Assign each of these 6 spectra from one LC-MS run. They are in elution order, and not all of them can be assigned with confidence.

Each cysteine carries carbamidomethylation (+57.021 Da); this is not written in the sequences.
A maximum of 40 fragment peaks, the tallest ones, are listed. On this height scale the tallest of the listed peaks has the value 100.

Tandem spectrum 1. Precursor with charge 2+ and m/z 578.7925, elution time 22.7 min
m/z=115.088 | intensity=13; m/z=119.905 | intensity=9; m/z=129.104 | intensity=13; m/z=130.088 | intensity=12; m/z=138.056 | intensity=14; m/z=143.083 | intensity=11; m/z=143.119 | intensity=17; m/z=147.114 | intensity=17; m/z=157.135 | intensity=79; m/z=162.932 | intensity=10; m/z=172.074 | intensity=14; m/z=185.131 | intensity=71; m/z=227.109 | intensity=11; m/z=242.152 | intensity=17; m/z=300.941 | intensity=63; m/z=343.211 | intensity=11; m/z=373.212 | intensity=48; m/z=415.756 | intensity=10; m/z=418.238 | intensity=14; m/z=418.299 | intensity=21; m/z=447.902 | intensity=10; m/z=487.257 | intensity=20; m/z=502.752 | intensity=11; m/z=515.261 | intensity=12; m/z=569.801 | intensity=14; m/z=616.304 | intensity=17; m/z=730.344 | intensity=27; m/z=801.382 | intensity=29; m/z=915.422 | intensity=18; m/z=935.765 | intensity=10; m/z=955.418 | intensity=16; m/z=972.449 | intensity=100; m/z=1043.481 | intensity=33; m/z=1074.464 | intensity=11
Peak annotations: no assignments
ID: none found

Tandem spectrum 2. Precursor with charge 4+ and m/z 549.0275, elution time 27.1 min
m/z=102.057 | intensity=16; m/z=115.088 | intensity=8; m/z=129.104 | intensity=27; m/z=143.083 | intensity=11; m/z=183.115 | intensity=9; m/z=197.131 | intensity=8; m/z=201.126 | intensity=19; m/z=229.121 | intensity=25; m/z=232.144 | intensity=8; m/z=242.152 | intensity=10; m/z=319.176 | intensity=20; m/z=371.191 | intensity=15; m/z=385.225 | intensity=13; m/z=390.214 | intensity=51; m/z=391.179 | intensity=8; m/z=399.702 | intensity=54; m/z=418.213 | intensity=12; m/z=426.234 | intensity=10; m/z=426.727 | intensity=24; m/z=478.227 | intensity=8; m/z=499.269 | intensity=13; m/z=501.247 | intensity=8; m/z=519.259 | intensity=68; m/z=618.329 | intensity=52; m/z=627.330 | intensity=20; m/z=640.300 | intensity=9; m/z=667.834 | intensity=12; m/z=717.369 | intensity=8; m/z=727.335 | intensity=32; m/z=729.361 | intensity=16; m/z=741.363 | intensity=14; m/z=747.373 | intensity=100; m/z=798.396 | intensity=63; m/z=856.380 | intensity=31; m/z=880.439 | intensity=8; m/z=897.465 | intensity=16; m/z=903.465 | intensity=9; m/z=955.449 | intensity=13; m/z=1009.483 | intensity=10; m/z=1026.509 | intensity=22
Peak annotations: no assignments
ID: not identified

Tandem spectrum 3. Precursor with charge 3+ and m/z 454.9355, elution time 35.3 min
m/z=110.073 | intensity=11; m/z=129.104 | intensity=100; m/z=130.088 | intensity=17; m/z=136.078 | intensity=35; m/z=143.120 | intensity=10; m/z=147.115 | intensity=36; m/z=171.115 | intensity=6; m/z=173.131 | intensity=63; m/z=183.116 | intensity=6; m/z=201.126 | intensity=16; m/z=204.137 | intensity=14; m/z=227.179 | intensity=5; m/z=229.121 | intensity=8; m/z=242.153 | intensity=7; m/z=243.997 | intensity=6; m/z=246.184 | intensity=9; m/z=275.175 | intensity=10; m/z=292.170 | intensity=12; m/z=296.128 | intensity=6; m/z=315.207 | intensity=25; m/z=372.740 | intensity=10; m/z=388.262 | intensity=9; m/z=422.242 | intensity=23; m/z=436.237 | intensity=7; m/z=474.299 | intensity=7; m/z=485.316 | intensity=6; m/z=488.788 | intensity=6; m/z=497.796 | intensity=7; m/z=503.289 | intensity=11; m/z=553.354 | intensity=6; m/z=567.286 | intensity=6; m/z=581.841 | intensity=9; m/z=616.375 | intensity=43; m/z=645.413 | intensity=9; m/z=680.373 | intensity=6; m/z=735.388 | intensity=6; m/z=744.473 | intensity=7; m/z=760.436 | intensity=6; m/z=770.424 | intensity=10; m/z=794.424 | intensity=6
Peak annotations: 147.115 -> y1 +K, 315.207 -> y3 +PA, 485.316 -> y5 +GI, 497.796 -> y10^2, 581.841 -> y12^2 +PA, 201.126 -> b2 +SI, 129.104 -> y1-H2O, 130.088 -> y1-NH3, 488.788 -> y10-H2O^2, 183.116 -> b2-H2O, 173.131 -> a2, 110.073 -> imm. H
ID: SIPAHTTAVGIPAK
Certainty: probable, 90%
Explained intensity: 50%; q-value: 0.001; Stretches of unproven order: S1-I2, P3-A4, H5-V9, G10-I11, P12-A13

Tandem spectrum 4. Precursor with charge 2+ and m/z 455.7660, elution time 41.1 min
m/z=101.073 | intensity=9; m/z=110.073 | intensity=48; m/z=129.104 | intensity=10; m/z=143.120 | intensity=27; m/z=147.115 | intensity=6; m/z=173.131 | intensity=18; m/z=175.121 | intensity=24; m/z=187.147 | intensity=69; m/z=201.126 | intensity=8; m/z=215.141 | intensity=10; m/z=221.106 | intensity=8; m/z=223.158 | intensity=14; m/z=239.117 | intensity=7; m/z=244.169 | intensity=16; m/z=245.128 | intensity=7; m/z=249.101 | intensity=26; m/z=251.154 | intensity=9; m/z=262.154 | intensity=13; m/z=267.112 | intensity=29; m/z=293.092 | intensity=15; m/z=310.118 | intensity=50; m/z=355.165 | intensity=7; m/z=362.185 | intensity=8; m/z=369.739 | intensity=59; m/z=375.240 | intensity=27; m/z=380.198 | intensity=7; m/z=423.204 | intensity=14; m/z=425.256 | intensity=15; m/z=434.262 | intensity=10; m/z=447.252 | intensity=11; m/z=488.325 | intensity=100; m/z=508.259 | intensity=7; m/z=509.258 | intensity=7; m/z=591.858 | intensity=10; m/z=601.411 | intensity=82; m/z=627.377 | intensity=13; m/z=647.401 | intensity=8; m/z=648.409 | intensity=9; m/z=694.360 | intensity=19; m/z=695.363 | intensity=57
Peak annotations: no assignments
ID: unknown

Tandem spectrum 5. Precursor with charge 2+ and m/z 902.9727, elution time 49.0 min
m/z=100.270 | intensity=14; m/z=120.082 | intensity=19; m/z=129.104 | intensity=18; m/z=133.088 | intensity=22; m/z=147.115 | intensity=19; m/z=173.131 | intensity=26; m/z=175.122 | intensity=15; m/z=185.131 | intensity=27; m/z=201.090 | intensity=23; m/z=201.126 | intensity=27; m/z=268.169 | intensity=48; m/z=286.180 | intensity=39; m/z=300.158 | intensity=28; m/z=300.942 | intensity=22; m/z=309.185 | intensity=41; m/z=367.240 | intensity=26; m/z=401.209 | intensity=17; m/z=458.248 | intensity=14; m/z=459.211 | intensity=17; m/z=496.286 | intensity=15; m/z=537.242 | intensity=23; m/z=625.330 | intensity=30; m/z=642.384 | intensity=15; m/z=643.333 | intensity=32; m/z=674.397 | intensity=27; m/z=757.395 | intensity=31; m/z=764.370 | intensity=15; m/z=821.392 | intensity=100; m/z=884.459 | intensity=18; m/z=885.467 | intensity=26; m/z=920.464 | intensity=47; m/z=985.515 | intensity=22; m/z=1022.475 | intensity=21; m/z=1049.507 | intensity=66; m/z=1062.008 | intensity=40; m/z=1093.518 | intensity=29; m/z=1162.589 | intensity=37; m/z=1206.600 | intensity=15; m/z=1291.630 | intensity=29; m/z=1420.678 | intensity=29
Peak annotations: no assignments
ID: none found

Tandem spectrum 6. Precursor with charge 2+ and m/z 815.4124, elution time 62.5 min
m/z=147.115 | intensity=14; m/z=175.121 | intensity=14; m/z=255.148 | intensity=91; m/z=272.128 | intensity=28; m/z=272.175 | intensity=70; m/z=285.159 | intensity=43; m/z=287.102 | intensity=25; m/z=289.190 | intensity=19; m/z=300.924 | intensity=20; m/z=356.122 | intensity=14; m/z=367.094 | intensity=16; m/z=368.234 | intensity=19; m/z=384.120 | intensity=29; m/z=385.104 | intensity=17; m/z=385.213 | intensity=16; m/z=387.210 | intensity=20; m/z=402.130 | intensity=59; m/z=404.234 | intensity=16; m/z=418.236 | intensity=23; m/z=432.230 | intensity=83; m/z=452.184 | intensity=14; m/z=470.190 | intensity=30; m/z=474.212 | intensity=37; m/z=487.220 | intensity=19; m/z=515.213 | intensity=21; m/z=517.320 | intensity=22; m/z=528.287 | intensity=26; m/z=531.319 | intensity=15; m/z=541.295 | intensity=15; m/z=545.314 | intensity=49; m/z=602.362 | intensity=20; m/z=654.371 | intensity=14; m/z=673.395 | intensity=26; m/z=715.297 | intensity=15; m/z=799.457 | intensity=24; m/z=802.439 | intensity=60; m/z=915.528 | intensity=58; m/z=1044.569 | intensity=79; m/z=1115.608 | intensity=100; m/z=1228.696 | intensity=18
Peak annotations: 147.115 -> y1 +K, 289.190 -> y3 +AA, 418.236 -> y4 +E, 531.319 -> y5 +I, 602.362 -> y6 +A, 673.395 -> y7 +A, 802.439 -> y8 +E, 915.528 -> y9 +I, 1044.569 -> y10 +E, 1115.608 -> y11 +A, 1228.696 -> y12 +L, 287.102 -> b3 +DGN, 402.130 -> b4 +D, 515.213 -> b5 +L, 715.297 -> b7 +AE, 384.120 -> b4-H2O, 385.104 -> b4-NH3, 487.220 -> a5, 272.128 -> int. EAA, 385.213 -> int. IEAA
ID: DGNDLAEIEAAIEAAK
Certainty: confident, 99%
Explained intensity: 51%; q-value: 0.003; Stretches of unproven order: D1-N3

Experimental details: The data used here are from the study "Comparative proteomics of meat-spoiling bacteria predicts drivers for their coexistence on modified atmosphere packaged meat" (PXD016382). Sample details: material: bacterial cells; medium: meat simulation medium; time: exponential growth phase. Protease for the digest: trypsin. Mass spectrometer Q Exactive HF-X, fragmentation HCD.